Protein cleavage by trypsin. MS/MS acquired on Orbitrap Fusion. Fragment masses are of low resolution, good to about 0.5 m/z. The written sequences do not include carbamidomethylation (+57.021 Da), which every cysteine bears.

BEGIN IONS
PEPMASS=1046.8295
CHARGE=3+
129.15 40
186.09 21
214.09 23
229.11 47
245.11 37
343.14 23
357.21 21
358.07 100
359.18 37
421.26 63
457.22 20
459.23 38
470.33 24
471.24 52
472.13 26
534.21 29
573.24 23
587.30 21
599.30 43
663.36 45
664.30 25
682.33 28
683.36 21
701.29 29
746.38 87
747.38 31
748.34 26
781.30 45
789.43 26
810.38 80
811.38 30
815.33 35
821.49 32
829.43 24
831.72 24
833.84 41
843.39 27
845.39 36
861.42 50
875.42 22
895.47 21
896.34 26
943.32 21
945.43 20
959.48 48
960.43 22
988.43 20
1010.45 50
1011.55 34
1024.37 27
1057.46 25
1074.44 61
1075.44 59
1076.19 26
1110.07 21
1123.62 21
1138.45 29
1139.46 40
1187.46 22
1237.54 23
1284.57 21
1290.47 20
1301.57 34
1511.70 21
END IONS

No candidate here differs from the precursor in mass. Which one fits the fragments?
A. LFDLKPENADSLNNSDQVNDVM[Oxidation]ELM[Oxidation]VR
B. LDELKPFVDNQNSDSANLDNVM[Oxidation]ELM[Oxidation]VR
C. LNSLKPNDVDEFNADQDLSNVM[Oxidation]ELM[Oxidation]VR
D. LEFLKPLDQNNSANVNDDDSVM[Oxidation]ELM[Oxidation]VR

Answer B: LDELKPFVDNQNSDSANLDNVM[Oxidation]ELM[Oxidation]VR. b and y ions with a match: 11 for A, 13 for B, 5 for C and 4 for D.

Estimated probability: 0.99
Ion assignments: {"b3": 358.07, "y6": 810.38, "y3": 421.26, "b4": 471.24, "b2": 229.11, "y5": 663.36, "b5": 599.30, "y6 isotope": 811.38, "y9": 1138.45, "y4": 534.21, "y5 isotope": 664.30, "b9": 1057.46}